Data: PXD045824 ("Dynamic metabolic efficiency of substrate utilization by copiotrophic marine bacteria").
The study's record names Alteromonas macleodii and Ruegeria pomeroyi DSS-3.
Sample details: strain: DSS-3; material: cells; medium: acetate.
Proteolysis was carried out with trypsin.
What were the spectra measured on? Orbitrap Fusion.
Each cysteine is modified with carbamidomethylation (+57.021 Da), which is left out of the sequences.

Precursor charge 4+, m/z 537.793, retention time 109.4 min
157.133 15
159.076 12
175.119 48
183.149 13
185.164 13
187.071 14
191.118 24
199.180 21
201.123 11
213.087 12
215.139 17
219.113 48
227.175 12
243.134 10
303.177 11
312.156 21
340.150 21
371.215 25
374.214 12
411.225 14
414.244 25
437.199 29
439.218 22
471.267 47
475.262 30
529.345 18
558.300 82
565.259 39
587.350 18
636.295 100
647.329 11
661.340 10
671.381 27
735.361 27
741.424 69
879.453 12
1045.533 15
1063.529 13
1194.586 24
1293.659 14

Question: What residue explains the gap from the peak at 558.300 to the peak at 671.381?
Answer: That is a gap of 113.081, so it matches leucine or isoleucine (L/I) (residue mass 113.084).

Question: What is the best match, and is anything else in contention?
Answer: LLETGHLDPSMVIALSGPAAR
Confidence: almost certain

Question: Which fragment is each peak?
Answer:
- 175.12: y1
- 199.18: a2
- 227.18: b2
- 414.24: y4
- 471.27: y5
- 558.30: y6
- 647.33: b12++
- 671.38: y7
- 879.45: b8
- 1045.53: b10-H2O
- 1063.53: b10
- 1194.59: b11
- 1293.66: b12

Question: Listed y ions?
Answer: y1, y4, y5, y6 and y7.

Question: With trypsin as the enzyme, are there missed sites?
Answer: Zero missed sites.

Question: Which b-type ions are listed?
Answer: b2, b8, b10, b11 and b12.